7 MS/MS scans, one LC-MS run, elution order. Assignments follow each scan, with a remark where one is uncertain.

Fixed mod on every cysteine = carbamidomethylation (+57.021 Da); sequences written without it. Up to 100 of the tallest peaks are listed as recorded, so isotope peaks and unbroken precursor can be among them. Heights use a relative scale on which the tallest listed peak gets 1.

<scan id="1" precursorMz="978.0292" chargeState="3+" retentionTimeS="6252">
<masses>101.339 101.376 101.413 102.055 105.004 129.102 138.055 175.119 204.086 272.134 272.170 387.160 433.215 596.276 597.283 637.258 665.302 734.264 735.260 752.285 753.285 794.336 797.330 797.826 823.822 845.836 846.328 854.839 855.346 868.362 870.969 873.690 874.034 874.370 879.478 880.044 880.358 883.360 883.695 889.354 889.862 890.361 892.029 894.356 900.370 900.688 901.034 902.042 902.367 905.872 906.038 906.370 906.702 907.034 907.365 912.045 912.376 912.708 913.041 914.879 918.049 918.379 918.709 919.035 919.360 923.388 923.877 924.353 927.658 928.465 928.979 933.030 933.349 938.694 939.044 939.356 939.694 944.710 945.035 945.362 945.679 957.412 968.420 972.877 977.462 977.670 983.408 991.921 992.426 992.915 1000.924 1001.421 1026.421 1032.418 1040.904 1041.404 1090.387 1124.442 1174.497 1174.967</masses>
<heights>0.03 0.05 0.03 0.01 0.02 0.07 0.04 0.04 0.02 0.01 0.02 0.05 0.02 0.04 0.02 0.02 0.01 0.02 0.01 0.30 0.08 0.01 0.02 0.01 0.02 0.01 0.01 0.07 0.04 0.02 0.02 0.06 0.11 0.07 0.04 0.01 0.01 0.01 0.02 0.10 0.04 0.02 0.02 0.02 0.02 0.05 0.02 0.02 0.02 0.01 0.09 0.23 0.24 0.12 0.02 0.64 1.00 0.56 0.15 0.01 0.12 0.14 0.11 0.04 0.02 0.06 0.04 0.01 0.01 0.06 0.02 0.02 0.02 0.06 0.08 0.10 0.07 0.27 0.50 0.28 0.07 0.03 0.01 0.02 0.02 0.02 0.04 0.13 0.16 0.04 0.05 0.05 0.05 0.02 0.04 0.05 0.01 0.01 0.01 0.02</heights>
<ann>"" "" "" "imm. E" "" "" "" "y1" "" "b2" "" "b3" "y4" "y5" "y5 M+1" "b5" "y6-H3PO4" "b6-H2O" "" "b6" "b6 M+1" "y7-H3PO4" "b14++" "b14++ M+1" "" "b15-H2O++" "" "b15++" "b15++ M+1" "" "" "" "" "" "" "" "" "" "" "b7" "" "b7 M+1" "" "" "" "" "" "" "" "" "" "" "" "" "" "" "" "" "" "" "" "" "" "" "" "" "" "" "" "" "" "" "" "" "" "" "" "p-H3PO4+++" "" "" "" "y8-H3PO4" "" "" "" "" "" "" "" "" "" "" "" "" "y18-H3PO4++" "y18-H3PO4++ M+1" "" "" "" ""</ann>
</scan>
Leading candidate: DRDYSDHPSGGSYRDS(ph)YES(ph)YGNSR isolated at M+2 (more likely than not, 65%); else DRDYSDHPS(ph)GGSYRDSYES(ph)YGNSR isolated at M+2 (less likely, 15%); else DRDYSDHPSGGS(ph)YRDSYES(ph)YGNSR isolated at M+2 (less likely, 10%); else DRDYSDHPSGGSYRDSY(ph)ES(ph)YGNSR isolated at M+2 (less likely, 5%)
The fragments leave the site open.

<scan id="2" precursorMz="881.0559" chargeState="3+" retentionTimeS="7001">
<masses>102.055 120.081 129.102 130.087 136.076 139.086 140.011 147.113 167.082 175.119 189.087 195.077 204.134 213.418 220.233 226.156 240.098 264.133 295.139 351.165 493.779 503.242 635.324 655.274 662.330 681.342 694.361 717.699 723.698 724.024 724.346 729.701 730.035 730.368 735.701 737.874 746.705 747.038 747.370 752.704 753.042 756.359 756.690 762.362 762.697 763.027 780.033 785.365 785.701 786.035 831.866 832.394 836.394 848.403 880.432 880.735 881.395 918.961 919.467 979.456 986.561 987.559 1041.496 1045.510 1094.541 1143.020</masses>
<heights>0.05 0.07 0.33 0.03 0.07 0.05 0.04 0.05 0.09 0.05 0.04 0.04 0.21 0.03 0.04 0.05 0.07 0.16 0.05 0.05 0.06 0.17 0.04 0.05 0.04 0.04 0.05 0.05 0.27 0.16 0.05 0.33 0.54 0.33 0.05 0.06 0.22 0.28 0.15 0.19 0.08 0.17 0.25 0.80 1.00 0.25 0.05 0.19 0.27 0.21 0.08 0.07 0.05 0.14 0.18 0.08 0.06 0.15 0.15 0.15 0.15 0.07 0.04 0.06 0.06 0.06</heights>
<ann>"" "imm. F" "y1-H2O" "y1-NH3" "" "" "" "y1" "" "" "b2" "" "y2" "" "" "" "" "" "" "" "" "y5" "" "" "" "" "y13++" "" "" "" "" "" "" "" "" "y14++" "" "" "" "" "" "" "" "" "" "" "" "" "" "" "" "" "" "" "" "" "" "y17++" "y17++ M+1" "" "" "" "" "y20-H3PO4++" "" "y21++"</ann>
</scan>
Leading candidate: TSS(ph)PPSS(ph)PQHSPALRDFGKPSDGK isolated at M+1 (more likely than not, 65%); else TSS(ph)PPS(ph)SPQHSPALRDFGKPSDGK isolated at M+1 (less likely, 15%)
The fragments leave the site open.

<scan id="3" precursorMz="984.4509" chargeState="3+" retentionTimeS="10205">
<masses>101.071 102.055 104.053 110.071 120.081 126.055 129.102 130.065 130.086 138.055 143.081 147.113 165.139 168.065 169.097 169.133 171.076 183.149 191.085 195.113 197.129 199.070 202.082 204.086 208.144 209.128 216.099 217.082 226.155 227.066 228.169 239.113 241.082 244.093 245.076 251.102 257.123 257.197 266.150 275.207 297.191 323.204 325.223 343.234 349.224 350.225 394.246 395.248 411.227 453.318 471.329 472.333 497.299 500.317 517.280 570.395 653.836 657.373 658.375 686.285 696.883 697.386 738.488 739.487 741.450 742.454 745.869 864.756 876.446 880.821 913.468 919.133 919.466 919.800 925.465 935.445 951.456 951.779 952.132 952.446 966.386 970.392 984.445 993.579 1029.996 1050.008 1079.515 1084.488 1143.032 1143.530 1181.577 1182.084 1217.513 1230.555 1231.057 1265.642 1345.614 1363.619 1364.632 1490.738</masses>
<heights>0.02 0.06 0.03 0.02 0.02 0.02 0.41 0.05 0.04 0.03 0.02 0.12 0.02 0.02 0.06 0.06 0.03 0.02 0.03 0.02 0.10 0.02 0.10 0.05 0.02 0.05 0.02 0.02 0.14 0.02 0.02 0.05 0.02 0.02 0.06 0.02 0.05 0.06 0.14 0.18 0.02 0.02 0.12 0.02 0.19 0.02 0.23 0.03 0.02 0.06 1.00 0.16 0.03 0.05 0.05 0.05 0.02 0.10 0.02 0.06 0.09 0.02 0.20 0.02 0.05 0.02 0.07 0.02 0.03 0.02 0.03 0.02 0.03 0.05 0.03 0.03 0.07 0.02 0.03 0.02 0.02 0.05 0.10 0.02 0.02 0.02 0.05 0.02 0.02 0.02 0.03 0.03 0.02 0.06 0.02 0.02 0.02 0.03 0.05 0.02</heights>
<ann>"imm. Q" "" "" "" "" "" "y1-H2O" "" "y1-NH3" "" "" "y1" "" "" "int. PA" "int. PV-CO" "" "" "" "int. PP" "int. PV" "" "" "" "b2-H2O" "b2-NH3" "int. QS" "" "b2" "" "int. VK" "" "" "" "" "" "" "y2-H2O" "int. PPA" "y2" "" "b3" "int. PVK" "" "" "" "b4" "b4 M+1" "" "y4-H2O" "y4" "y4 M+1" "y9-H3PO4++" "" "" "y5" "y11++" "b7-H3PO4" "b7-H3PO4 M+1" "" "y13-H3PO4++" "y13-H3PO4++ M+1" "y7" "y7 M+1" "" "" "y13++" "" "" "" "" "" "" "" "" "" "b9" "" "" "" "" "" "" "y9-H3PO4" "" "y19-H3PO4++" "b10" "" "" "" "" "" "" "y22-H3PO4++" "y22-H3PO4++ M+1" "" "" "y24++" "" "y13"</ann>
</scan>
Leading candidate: KPPAPPS(ph)PVQSQS(ph)PSTNWS(ph)PAVPVKK (highly likely, 85%); else KPPAPPS(ph)PVQS(ph)QSPSTNWS(ph)PAVPVKK (less likely, 15%)
The fragments leave the site open.
Calculated mass: 2950.3432 Da | Protein: Serine/arginine repetitive matrix protein 1 (SRRM1, Q8IYB3) | Order not shown by the fragments: K1-P2, P5-V9, S11-S13, P14-S15, T16-S19, P20-A21, P23-V24

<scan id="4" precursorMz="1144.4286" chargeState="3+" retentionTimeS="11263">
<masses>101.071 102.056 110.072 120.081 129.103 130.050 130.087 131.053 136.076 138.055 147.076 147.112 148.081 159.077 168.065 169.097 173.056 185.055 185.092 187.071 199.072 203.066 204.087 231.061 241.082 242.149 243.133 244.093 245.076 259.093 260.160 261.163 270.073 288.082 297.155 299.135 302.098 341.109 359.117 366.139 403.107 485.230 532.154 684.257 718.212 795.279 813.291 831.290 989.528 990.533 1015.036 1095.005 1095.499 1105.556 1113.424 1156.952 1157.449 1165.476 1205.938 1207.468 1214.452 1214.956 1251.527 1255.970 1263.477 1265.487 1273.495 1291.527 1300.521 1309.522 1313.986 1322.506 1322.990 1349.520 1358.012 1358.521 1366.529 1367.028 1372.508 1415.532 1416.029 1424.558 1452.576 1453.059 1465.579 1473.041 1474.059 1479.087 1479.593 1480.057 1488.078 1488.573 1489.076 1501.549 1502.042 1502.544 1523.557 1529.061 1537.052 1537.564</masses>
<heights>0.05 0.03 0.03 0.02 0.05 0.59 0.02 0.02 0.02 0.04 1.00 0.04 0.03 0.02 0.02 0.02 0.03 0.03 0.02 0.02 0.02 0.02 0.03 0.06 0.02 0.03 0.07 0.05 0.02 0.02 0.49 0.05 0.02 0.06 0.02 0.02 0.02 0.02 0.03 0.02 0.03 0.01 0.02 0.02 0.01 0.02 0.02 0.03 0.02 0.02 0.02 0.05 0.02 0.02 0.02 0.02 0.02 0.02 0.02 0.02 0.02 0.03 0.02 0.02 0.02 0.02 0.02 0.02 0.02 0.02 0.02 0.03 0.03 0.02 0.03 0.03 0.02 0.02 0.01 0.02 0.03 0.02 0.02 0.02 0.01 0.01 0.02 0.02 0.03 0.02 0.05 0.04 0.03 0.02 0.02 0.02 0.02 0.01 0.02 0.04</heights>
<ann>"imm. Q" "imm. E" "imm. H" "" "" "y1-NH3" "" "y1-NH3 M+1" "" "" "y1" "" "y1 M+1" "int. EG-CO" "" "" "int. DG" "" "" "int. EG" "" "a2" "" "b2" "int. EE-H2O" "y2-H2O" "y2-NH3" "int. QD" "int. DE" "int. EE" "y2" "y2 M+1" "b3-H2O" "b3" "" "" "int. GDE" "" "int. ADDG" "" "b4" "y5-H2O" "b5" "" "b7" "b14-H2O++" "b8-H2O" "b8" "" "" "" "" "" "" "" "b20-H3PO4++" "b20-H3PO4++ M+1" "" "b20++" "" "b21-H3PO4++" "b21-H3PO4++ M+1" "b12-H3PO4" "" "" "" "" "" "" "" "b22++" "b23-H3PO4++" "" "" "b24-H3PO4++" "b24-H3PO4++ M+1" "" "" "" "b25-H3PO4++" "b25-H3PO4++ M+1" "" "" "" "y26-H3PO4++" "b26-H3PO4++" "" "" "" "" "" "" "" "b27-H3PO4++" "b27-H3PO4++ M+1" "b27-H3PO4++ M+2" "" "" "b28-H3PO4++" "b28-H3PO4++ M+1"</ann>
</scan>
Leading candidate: DDGDEEGLLTHS(ph)EEELEHS(ph)QDTDADDGALQ isolated at M+1 (less likely, 35%); else DDGDEEGLLT(ph)HSEEELEHS(ph)QDTDADDGALQ isolated at M+1 (less likely, 30%); else DDGDEEGLLT(ph)HS(ph)EEELEHSQDTDADDGALQ isolated at M+1 (less likely, 30%)
The fragments leave the site open.
Protein: RNA-binding protein Raly (RALY, Q9UKM9)

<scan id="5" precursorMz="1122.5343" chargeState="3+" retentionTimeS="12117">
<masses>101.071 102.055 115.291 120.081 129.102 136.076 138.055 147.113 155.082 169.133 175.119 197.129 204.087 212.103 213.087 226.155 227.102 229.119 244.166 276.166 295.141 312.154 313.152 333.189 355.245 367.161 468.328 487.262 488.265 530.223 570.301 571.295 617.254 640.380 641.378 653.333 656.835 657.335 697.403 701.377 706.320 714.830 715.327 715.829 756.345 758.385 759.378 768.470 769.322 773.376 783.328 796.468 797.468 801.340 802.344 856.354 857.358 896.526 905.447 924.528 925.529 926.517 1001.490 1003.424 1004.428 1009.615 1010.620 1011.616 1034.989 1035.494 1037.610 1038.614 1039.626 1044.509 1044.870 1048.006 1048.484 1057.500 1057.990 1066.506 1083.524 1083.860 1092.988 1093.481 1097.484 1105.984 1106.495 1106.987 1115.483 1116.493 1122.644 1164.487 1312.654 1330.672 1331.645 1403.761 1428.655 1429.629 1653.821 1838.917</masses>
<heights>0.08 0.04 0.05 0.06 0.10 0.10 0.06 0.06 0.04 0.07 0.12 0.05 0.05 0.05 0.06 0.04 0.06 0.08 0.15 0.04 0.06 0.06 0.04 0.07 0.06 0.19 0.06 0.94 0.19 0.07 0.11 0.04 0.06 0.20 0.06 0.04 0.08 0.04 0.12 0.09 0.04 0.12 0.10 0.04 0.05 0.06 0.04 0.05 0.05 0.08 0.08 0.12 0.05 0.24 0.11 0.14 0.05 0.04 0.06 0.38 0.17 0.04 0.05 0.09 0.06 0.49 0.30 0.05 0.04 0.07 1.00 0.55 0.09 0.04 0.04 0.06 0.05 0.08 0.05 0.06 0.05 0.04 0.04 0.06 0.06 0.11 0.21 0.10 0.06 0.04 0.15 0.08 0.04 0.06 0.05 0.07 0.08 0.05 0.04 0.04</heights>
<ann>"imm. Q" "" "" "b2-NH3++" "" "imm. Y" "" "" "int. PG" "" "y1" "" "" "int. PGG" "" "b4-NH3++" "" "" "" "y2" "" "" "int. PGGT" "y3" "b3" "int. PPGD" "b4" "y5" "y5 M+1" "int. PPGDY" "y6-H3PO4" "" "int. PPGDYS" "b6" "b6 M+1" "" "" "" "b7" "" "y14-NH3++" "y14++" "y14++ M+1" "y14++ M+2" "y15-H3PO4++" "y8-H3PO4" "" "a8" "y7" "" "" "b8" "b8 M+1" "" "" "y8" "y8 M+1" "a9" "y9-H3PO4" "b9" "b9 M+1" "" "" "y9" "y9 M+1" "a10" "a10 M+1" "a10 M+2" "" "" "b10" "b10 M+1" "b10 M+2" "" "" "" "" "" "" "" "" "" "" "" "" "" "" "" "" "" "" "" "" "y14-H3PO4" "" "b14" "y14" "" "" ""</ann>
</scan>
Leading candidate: RVVLGDGVQLPPGDYSTT(ph)PGGTLFSTT(ph)PGGTR isolated at M+2 (more likely than not, 75%); else RVVLGDGVQLPPGDYS(ph)TTPGGTLFSTT(ph)PGGTR isolated at M+2 (less likely, 15%)
The fragments leave the site open.
Protein: Eukaryotic translation initiation factor 4E-binding protein 1 (EIF4EBP1, Q13541)

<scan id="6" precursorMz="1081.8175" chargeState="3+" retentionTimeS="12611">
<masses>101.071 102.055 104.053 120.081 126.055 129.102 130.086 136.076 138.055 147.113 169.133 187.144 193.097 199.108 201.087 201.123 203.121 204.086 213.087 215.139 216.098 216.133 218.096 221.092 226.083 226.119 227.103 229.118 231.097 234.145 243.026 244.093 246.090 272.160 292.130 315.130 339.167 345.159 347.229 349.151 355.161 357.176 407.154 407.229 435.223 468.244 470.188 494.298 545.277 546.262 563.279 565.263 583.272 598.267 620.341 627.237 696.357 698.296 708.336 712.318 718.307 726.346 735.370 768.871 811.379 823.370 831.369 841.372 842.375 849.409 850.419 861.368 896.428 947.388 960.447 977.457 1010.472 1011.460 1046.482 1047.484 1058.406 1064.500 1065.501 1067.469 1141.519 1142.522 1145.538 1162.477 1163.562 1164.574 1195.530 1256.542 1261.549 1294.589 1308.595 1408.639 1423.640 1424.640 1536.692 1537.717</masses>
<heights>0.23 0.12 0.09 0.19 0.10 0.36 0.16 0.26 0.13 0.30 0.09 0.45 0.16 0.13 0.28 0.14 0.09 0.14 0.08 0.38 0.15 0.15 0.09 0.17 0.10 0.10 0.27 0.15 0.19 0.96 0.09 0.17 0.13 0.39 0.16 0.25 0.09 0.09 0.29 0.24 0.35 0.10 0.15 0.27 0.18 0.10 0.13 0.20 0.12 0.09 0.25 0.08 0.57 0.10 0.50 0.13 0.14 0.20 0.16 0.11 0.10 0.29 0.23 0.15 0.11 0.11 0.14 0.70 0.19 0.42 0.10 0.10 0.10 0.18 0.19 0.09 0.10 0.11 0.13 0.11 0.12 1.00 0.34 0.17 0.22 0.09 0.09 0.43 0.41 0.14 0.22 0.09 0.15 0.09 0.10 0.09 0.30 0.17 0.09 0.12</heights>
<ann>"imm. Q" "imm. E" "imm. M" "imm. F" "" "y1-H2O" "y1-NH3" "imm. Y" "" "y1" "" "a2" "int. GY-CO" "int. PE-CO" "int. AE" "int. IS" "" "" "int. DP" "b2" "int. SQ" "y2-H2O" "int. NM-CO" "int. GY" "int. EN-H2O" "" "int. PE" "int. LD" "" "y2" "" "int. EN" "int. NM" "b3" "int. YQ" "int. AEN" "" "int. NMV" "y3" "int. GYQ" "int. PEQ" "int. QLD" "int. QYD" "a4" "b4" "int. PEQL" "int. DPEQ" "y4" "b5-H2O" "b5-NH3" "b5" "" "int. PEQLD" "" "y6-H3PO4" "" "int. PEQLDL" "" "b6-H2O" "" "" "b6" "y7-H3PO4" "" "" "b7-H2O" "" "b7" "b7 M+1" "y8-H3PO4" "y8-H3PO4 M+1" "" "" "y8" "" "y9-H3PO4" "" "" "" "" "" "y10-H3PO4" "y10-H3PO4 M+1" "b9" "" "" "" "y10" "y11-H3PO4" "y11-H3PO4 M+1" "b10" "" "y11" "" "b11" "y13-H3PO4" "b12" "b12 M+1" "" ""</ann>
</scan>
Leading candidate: TLGYQYDPEQLDLAENMVSQNDGS(ph)FISK isolated at M+1 (almost certain, 99%)
Calculated mass: 3241.4163 Da | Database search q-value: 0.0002 | Protein: Nectin-1 (NECTIN1, Q15223) | Order not shown by the fragments: T1-L2, P8-E9, L13-M17, S19-Q20, N21-S24

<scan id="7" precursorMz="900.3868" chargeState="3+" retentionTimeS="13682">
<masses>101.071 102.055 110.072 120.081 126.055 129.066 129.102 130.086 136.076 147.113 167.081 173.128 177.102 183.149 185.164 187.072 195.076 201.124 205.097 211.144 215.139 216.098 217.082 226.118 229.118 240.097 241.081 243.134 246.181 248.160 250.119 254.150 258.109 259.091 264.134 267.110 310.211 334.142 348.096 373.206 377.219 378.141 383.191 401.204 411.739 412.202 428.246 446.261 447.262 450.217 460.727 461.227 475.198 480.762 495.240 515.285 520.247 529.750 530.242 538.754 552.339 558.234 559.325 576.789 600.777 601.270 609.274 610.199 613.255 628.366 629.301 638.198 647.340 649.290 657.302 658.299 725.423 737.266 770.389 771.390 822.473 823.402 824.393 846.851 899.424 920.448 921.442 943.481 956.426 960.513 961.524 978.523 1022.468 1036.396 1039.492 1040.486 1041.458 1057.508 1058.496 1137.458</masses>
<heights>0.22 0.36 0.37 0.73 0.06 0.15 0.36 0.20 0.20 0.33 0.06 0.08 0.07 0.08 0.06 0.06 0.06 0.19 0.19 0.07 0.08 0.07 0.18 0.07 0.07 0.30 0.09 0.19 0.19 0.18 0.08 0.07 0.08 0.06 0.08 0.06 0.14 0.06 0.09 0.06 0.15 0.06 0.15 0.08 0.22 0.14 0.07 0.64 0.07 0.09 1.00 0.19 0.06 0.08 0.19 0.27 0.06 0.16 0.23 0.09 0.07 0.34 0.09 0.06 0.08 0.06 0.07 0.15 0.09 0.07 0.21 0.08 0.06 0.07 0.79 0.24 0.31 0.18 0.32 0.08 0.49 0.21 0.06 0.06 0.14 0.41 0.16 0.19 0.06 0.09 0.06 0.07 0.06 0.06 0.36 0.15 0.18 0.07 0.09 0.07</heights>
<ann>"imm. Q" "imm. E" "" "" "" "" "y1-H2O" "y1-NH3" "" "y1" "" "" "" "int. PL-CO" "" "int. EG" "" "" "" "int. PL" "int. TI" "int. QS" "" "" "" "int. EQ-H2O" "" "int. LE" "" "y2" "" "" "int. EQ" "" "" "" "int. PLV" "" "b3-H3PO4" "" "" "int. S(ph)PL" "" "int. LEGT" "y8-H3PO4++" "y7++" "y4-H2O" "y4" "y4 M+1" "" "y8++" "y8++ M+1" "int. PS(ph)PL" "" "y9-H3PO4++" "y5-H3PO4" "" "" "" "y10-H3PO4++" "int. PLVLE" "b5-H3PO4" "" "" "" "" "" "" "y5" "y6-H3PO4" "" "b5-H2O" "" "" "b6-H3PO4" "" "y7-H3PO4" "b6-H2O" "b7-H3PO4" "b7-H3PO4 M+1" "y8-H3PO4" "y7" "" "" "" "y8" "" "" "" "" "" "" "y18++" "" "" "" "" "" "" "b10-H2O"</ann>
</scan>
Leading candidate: T(ph)PS(ph)PLVLEGTIEQSS(ph)PPLS(ph)PTTK (highly likely, 90%); else T(ph)PS(ph)PLVLEGTIEQS(ph)SPPLS(ph)PTTK (less likely, 5%)
The fragments leave the site open.
Calculated mass: 2698.1234 Da | Protein: Lymphocyte-specific protein 1 (LSP1, P33241) | Order not shown by the fragments: T1-L5, V6-S15, P17-L18, P20-T21

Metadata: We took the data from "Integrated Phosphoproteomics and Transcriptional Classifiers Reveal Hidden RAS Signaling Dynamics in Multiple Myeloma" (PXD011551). Sampled organism(s): Homo sapiens. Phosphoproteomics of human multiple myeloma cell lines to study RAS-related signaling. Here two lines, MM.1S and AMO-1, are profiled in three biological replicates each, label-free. Sample details: health: multiple myeloma; strain: AMO-1; extract: phosphopeptide enrichment (Fe3+-IMAC). For digestion, trypsin was used. The spectra come from Q Exactive Plus, and fragmentation was by HCD.